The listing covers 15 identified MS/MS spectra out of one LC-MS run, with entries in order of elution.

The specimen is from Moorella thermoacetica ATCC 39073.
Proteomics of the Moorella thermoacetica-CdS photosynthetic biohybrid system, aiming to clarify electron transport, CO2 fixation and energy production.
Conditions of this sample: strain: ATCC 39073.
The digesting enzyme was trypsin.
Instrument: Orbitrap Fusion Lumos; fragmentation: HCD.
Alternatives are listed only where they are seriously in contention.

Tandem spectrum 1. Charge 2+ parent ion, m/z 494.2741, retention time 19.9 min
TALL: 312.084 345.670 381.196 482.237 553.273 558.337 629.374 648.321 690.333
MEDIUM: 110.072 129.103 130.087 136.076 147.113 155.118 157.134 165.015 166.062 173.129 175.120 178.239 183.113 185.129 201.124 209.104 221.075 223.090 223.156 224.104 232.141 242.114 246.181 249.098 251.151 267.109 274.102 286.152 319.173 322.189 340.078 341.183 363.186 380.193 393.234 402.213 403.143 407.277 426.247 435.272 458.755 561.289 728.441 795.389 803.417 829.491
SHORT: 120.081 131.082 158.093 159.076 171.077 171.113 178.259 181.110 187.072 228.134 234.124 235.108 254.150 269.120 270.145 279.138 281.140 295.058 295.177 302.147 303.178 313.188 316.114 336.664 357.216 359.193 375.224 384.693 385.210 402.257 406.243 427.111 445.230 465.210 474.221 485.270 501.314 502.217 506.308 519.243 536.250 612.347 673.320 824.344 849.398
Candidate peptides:
* ALLHAYGSR 99%
Fragment ions:
110.072 → imm H
136.076 → imm Y
157.134 → a2
158.093 → y1-NH3
175.120 → y1
185.129 → b2
302.147 → y3-NH3
319.173 → y3
322.189 → internal-LHA
336.664 → y6-H2O++
345.670 → y6++
402.213 → y7++
407.277 → a4
435.272 → b4
458.755 → y8++
465.210 → y4-NH3
482.237 → y4
485.270 → parent-H2O++
506.308 → b5
536.250 → y5-NH3
553.273 → y5
690.333 → y6
803.417 → y7
Another precursor seems to contribute: ASTVAGVVQR (2+), giving b2 159.076, y2 303.178, b4 359.193, y4 501.314, y5 558.337, y6 629.374, y7 728.441, y8 829.491

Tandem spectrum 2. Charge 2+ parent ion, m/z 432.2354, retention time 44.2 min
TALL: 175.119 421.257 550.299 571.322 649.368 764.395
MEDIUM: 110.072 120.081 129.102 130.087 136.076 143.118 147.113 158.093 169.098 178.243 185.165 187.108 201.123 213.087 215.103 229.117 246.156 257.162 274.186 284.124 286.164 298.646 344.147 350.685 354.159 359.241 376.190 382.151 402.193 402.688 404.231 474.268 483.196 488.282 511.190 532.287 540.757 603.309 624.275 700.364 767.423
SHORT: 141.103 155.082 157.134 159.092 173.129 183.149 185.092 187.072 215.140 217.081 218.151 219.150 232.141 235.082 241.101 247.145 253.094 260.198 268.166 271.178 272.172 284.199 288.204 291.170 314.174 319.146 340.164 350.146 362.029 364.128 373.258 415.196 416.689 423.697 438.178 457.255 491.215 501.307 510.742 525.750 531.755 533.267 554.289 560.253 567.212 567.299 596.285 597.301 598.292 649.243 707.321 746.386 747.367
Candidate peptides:
* VDVEFVR 99%
Fragment ions:
120.081 → imm F
158.093 → y1-NH3
175.119 → y1
187.108 → a2
201.123 → internal-VE-CO
215.103 → b2
219.150 → internal-FV-CO
229.117 → internal-VE
247.145 → internal-FV
257.162 → y2-NH3
274.186 → y2
314.174 → b3
344.147 → internal-DVE
376.190 → internal-VEF
404.231 → y3-NH3
421.257 → y3
491.215 → internal-DVEF
532.287 → y4-H2O
550.299 → y4
649.368 → y5
746.386 → y6-H2O
747.367 → y6-NH3
764.395 → y6

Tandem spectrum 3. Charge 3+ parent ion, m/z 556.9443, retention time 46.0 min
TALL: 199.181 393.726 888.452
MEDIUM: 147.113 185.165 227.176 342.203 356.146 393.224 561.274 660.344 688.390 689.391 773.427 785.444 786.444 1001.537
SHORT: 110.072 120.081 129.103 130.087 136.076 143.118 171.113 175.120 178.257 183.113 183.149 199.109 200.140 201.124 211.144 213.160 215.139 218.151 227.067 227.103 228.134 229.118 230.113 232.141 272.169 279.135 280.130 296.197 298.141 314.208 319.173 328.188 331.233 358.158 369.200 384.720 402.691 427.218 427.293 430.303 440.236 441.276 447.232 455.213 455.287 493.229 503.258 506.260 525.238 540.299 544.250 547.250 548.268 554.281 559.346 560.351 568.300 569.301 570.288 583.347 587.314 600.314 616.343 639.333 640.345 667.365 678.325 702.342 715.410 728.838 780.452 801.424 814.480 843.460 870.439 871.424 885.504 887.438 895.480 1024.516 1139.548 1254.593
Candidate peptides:
* VLTTDDEDLLNAHGR 90%
Fragment ions:
110.072 → imm H
175.120 → y1
185.165 → a2
213.160 → b2
232.141 → y2
296.197 → b3-H2O
314.208 → b3
369.200 → y3
440.236 → y4
554.281 → y5
561.274 → y10-H2O++
667.365 → y6
728.838 → y13++
780.452 → y7
895.480 → y8
1024.516 → y9
1139.548 → y10
Another precursor seems to contribute: LIDLVNQSGR (2+), giving b2 227.176, y3 319.173, b3 342.203, y4 447.232, b4 455.287, y6 660.344, y7 773.427, y8 888.452, y9 1001.537

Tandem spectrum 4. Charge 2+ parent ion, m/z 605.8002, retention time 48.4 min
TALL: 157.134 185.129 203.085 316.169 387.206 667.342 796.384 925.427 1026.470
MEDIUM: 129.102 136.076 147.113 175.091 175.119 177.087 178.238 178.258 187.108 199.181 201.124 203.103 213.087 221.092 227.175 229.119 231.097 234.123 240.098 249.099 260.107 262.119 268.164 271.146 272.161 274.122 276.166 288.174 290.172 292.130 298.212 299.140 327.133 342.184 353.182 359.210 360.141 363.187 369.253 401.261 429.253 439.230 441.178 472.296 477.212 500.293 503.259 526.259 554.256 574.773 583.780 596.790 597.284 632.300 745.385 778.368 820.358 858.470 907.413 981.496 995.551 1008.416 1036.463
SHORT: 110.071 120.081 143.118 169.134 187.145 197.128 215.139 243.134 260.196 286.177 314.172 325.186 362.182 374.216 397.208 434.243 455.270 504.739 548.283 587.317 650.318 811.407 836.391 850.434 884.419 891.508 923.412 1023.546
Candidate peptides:
* ALTEELDYTR 99%
Fragment ions:
136.076 → imm Y
157.134 → a2
175.119 → y1
185.129 → b2
268.164 → b3-H2O
276.166 → y2
286.177 → b3
360.141 → internal-TEE
397.208 → b4-H2O
439.230 → y3
504.739 → y8-H2O++
554.256 → y4
597.284 → parent-NH3++
650.318 → y5-NH3
667.342 → y5
778.368 → y6-H2O
796.384 → y6
907.413 → y7-H2O
925.427 → y7
1026.470 → y8

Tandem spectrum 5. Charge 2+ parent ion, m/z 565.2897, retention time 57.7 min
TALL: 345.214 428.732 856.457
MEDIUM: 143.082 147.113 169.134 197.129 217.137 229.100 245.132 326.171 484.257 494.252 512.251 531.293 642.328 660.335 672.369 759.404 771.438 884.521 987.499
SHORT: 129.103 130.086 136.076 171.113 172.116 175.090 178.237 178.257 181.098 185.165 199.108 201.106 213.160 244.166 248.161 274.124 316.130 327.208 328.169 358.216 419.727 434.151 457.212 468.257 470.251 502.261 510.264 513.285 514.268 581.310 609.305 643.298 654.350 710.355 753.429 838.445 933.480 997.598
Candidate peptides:
* AAMPVEWPTK 99%
Fragment ions:
129.103 → y1-H2O
130.086 → y1-NH3
143.082 → b2
147.113 → y1
169.134 → internal-PV-CO
171.113 → internal-PT-CO
181.098 → internal-PT-H2O
197.129 → internal-PV
199.108 → internal-PT
201.106 → internal-MP-CO
229.100 → internal-MP
248.161 → y2
274.124 → b3
316.130 → internal-EW
326.171 → internal-PVE
328.169 → internal-MPV
345.214 → y3
419.727 → y7-H2O++
428.732 → y7++
457.212 → internal-MPVE
494.252 → y8++
512.251 → internal-PVEW
513.285 → y4-H2O
514.268 → y4-NH3
531.293 → y4
609.305 → internal-PVEWP
642.328 → y5-H2O
660.335 → y5
710.355 → internal-PVEWPT
759.404 → y6
838.445 → y7-H2O
856.457 → y7
987.499 → y8
Another precursor seems to contribute: MLIVGLNGSPK (2+), giving y2 244.166, b2 245.132, b3 358.216, y5 502.261, y7 672.369, y8 771.438, y9 884.521, y10 997.598

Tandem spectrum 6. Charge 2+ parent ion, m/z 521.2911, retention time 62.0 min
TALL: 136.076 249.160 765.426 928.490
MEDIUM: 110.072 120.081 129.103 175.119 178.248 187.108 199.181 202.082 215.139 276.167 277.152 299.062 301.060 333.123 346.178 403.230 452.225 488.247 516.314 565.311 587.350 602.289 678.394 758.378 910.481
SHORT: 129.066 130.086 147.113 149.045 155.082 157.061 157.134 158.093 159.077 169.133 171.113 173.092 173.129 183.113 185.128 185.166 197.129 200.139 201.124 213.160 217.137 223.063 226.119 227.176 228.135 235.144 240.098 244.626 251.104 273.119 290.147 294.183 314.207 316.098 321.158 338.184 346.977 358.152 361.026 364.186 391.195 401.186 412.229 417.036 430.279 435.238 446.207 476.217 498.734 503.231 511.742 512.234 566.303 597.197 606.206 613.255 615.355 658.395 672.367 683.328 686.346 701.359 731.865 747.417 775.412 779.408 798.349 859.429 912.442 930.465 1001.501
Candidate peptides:
* IYSLINYR 99%
Fragment ions:
136.076 → imm Y
158.093 → y1-NH3
173.129 → internal-SL-CO
175.119 → y1
183.113 → internal-SL-H2O
199.181 → internal-LI-CO
200.139 → internal-IN-CO
201.124 → internal-SL
227.176 → internal-LI
228.135 → internal-IN
249.160 → a2
251.104 → internal-YS
277.152 → b2
314.207 → internal-SLI
321.158 → y2-NH3
338.184 → y2
346.178 → b3-H2O
364.186 → b3
391.195 → internal-INY
452.225 → y3
565.311 → y4
678.394 → y5
747.417 → y6-H2O
765.426 → y6
910.481 → y7-H2O
928.490 → y7

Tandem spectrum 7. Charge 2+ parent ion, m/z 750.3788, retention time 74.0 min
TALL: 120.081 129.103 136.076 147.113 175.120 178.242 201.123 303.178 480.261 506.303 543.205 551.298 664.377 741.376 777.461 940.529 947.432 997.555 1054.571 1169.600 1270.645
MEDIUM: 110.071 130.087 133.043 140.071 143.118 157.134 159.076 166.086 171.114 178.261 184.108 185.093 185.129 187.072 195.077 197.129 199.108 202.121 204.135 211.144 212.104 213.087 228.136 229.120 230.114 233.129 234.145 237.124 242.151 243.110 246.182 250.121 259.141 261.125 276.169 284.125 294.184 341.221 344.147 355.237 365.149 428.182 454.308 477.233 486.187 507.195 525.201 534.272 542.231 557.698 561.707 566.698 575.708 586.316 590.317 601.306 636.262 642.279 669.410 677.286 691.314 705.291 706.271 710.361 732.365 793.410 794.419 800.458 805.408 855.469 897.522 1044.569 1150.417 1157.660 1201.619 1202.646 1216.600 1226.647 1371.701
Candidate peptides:
* QTTDGGYIIAGFTR 99%
Fragment ions:
120.081 → imm F
136.076 → imm Y
157.134 → internal-IA-CO
175.120 → y1
185.129 → internal-IA
202.121 → a2
212.104 → b2-H2O
213.087 → b2-NH3
230.114 → b2
242.151 → internal-IAG
259.141 → y2-NH3
276.169 → y2
355.237 → internal-IIAG
428.182 → b4-H2O
480.261 → y4
486.187 → b5-NH3
534.272 → y5-NH3
542.231 → b6-H2O
543.205 → b6-NH3
551.298 → y5
664.377 → y6
705.291 → b7-H2O
706.271 → b7-NH3
741.376 → parent-H2O++
777.461 → y7
940.529 → y8
997.555 → y9
1054.571 → y10
1169.600 → y11
1270.645 → y12
1371.701 → y13

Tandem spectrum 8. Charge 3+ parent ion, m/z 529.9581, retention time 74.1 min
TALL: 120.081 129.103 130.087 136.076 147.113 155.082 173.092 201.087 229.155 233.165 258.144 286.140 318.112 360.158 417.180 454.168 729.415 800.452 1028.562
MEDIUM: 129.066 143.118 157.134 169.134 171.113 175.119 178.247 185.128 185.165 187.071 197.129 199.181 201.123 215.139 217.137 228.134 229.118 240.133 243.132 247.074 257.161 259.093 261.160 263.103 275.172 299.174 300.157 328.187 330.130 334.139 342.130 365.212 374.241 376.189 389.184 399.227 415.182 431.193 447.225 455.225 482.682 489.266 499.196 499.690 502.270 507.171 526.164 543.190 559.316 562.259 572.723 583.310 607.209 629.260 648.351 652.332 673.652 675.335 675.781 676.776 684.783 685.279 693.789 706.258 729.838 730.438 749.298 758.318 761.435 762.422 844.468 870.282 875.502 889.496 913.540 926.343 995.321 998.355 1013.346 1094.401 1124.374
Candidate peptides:
* IFDAIDIAPDELKK 99%
Fragment ions:
120.081 → imm F
129.103 → y1-H2O
130.087 → y1-NH3
147.113 → y1
233.165 → a2
261.160 → b2
365.212 → y6++
376.189 → b3
447.225 → b4
675.335 → b6
729.415 → y6
800.452 → y7
913.540 → y8
1028.562 → y9
Another precursor seems to contribute: GIGAIATIMGR (2+), giving b2 171.113, y1 175.119, b3 228.134, b4 299.174, y6 648.351, y7 761.435, y9 889.496

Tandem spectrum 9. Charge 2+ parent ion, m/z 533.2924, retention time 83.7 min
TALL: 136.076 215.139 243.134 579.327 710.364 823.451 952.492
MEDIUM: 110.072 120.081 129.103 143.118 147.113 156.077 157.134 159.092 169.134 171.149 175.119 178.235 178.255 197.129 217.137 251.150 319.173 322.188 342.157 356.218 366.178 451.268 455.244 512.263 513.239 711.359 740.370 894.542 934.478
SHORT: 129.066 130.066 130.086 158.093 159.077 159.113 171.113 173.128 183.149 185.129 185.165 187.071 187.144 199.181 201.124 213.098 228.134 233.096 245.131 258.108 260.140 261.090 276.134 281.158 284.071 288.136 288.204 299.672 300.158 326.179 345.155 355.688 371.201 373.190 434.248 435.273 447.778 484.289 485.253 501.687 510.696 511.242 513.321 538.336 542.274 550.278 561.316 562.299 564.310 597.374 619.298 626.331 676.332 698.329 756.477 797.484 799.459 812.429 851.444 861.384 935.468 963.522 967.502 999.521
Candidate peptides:
* LELMQYLR 99%
Fragment ions:
136.076 → imm Y
158.093 → y1-NH3
175.119 → y1
215.139 → a2
217.137 → internal-LM-CO
243.134 → b2
245.131 → internal-LM
288.204 → y2
355.688 → y5++
356.218 → b3
373.190 → internal-LMQ
451.268 → y3
561.316 → y4-H2O
562.299 → y4-NH3
579.327 → y4
710.364 → y5
823.451 → y6
934.478 → y7-H2O
935.468 → y7-NH3
952.492 → y7

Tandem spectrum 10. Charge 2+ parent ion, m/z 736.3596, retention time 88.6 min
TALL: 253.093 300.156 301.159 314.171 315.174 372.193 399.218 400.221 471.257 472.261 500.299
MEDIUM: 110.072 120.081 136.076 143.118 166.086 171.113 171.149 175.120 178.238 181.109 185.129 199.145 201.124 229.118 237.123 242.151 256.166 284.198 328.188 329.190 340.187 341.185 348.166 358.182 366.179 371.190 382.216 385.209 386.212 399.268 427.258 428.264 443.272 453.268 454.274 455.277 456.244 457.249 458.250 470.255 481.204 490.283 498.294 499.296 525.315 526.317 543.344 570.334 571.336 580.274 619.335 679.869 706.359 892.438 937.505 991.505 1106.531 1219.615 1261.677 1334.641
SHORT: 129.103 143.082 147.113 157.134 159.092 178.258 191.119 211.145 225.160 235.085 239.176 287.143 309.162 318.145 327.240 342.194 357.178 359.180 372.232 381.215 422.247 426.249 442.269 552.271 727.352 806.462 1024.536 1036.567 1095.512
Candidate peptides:
* HDIDVWSELMAR 90%
Fragment ions:
110.072 → imm H
159.092 → imm W
175.120 → y1
235.085 → b2-H2O
253.093 → b2
328.188 → internal-IDV
348.166 → b3-H2O
366.179 → b3
481.204 → b4
490.283 → y4
580.274 → b5
706.359 → y6
727.352 → parent-H2O++
892.438 → y7
991.505 → y8
1095.512 → b9
1106.531 → y9
1219.615 → y10
1334.641 → y11

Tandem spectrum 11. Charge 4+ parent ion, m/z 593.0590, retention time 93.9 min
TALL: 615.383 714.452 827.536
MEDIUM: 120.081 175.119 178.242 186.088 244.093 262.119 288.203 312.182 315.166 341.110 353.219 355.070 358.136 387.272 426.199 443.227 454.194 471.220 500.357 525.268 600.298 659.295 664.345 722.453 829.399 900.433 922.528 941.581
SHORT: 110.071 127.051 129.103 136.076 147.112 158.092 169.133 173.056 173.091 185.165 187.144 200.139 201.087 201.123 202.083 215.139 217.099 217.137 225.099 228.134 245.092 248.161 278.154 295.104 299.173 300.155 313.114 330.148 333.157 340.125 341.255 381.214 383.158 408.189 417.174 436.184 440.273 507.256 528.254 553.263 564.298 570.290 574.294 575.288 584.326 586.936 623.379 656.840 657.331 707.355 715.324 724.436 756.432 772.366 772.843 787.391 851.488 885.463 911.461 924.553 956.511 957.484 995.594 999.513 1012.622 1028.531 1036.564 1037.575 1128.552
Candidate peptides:
* KVITANEEATIAEVAGLMTDHR 90%
Fragment ions:
110.071 → imm H
158.092 → y1-NH3
175.119 → y1
312.182 → y2
330.148 → y5++
341.255 → b3
528.254 → y4
600.298 → y11++
656.840 → y12++
659.295 → y5
707.355 → y13++
756.432 → b7
772.366 → y6
829.399 → y7
885.463 → b8
900.433 → y8
956.511 → b9
999.513 → y9
1128.552 → y10
Another precursor seems to contribute: GDANLVDLVLR (2+), giving b2 173.056, b3 244.093, y2 288.203, b4 358.136, y3 387.272, b5 471.220, y4 500.357, b6 570.290, y5 615.383, y6 714.452, y7 827.536, y8 941.581, y9 1012.622

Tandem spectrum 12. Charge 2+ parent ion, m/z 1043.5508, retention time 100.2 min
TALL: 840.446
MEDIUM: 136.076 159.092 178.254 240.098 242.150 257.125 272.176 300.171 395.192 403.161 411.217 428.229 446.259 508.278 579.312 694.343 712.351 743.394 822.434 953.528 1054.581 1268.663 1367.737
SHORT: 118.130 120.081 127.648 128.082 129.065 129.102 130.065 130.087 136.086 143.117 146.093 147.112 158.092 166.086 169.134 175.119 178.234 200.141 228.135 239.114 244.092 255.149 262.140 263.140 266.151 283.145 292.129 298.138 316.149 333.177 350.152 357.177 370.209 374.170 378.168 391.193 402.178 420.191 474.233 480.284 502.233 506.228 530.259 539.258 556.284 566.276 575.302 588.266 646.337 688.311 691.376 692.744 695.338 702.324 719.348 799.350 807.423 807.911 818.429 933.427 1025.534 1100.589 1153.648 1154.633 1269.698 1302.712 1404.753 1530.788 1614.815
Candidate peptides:
* WLQQYVDVTLPPAELADK 99%
Fragment ions:
129.102 → y1-H2O
130.087 → y1-NH3
136.076 → imm Y
147.112 → y1
159.092 → imm W
242.150 → internal-LQ
257.125 → internal-QQ
262.140 → y2
263.140 → internal-YV
266.151 → internal-PPA
272.176 → a2
292.129 → internal-QY
298.138 → internal-PAE
300.171 → b2
316.149 → y3-NH3
333.177 → y3
370.209 → internal-LQQ
378.168 → internal-YVD
395.192 → internal-PPAE
428.229 → b3
446.259 → y4
508.278 → internal-PPAEL
539.258 → b4-NH3
556.284 → b4
575.302 → y5
579.312 → internal-PPAELA
646.337 → y6
702.324 → b5-NH3
719.348 → b5
743.394 → y7
818.429 → b6
822.434 → y8-H2O
840.446 → y8
953.528 → y9
1054.581 → y10
1153.648 → y11
1268.663 → y12
1367.737 → y13
1530.788 → y14

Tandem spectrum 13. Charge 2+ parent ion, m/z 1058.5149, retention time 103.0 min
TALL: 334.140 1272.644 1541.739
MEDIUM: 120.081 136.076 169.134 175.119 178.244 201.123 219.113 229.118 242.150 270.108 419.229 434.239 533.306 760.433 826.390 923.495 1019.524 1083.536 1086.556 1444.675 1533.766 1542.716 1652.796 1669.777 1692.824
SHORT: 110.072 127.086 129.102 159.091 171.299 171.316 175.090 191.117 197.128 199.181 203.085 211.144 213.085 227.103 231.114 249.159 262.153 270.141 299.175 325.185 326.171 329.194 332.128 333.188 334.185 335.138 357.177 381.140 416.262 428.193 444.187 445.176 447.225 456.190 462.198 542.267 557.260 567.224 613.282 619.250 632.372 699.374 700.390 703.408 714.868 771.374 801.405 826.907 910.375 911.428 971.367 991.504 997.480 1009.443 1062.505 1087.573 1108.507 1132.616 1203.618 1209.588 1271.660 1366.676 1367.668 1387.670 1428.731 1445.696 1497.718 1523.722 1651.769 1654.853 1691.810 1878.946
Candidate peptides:
* FADIQPGDWYYGAVVTASR 99%
Fragment ions:
120.081 → imm F
136.076 → imm Y
159.091 → imm W
175.119 → y1
191.117 → a2
201.123 → internal-VT
219.113 → b2
229.118 → internal-DI
242.150 → internal-IQ
262.153 → y2
270.108 → internal-PGD
333.188 → y3
334.140 → b3
357.177 → internal-DIQ
419.229 → a4
434.239 → y4
447.225 → b4
456.190 → internal-PGDW
533.306 → y5
619.250 → internal-PGDWY
632.372 → y6
703.408 → y7
760.433 → y8
771.374 → y14++
826.390 → y15-H2O++
923.495 → y9
1086.556 → y10
1272.644 → y11
1387.670 → y12
1444.675 → y13
1523.722 → y14-H2O
1541.739 → y14
1651.769 → y15-H2O
1669.777 → y15

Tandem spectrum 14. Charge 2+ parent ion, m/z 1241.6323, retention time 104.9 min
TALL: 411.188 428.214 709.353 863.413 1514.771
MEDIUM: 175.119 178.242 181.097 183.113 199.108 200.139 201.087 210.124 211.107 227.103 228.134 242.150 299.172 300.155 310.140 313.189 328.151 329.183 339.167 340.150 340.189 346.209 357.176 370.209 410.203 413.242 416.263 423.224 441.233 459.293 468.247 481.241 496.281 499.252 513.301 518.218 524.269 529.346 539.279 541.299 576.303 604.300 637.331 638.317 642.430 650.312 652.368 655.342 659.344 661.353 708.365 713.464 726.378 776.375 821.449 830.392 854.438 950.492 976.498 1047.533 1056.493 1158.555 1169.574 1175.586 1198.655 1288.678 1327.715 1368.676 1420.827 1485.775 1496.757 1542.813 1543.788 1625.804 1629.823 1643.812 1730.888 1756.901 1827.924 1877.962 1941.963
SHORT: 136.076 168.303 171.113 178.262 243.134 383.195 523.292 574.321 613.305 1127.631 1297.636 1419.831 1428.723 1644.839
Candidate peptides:
* QVEAINALEPEIQALSDSDLQAK 90%
Fragment ions:
199.108 → internal-EP-CO
200.139 → a2
201.087 → internal-EA
210.124 → b2-H2O
211.107 → b2-NH3
227.103 → internal-EP
228.134 → b2
242.150 → internal-IQ
243.134 → internal-LE
299.172 → internal-AIN
300.155 → internal-VEA
313.189 → internal-IQA
329.183 → a3
339.167 → b3-H2O
340.150 → b3-NH3
340.189 → internal-LEP
346.209 → y3
357.176 → b3
370.209 → internal-AINA
410.203 → b4-H2O
411.188 → b4-NH3
413.242 → internal-VEAI
428.214 → b4
459.293 → y4
468.247 → internal-PEIQ
513.301 → a5
523.292 → b5-H2O
524.269 → b5-NH3
539.279 → internal-PEIQA
541.299 → b5
574.321 → y5
637.331 → b6-H2O
638.317 → b6-NH3
652.368 → internal-PEIQAL
655.342 → b6
661.353 → y6
708.365 → b7-H2O
726.378 → b7
776.375 → y7
821.449 → b8-H2O
863.413 → y8
950.492 → b9-H2O
976.498 → y9
1047.533 → y10
1158.555 → y11-NH3
1175.586 → y11
1288.678 → y12
1496.757 → y14-H2O
1514.771 → y14
1625.804 → y15-H2O
1643.812 → y15
1756.901 → y16
1827.924 → y17
1941.963 → y18

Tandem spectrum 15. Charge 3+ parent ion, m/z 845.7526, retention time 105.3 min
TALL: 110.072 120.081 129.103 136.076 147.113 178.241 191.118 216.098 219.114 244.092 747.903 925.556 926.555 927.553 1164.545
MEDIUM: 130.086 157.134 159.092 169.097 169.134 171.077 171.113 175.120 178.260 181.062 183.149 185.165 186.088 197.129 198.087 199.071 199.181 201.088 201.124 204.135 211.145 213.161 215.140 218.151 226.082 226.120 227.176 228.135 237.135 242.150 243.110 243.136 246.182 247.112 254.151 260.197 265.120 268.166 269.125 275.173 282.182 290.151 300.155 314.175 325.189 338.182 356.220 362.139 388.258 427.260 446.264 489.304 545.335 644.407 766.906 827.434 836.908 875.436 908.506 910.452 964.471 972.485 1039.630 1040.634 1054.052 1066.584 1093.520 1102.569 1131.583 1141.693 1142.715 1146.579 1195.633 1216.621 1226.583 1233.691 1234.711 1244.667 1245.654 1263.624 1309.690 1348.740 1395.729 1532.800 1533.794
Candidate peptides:
* NEGEMESILHSLEGTTYVVAEVK 99%
Fragment ions:
110.072 → imm H
129.103 → y1-H2O
130.086 → y1-NH3
136.076 → imm Y
147.113 → y1
216.098 → a2
226.082 → b2-H2O
244.092 → b2
246.182 → y2
300.155 → internal-LEG
338.182 → internal-LHS
446.264 → y4
545.335 → y5
644.407 → y6
766.906 → y14++
908.506 → y8
1066.584 → y10
1146.579 → y21++
1195.633 → y11
1395.729 → y13
1532.800 → y14
1533.794 → y14 13C